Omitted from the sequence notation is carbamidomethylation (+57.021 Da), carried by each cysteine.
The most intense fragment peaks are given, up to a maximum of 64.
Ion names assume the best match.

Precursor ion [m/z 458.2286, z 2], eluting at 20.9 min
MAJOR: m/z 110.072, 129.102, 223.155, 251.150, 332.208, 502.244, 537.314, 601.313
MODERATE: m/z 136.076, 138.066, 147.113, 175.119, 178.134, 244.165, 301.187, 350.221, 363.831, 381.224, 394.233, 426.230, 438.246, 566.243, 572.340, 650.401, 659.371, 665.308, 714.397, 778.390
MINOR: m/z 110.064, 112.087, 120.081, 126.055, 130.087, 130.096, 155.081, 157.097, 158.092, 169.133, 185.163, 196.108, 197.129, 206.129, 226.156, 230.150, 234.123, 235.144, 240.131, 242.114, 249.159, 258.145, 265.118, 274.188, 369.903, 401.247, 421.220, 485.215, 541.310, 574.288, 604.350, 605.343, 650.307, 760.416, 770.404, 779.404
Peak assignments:
- 175.119: y1
- 566.243: y4
- 665.308: y5
- 778.390: y6
- 251.150: b2
- 350.221: b3
- 158.092: y1-NH3
- 502.244: y4-CH4SO
- 601.313: y5-CH4SO
- 714.397: y6-CH4SO
- 332.208: b3-H2O
- 223.155: a2
- 426.230: parent-CH4SO 2+
- 169.133: internal VP-CO
- 197.129: internal VP
- 110.072: H immonium
- 112.087: R-NH3 immonium
Assignment: HIVPM(ox)M(ox)R (0.90)
Calculated mass: 914.4466 Da
Error: -4.3 ppm
Cleavages seen: 4 of 6
From protein: Protein furry homolog-like (FRYL, O94915)

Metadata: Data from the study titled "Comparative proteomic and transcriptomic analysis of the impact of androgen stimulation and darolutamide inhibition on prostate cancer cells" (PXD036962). The material is from Homo sapiens. Androgen-sensitive VCaP prostate cancer cells were stimulated with the synthetic androgen R1881 and treated with the AR antagonist darolutamide, and profiled by label-free proteomics at two time points. The study compares protein responses with transcript responses to androgen stimulation and AR inhibition. The sample: strain: VCaP; material: prostate cancer cell line. Digest: trypsin. Spectra from Q Exactive Plus, fragmentation method HCD.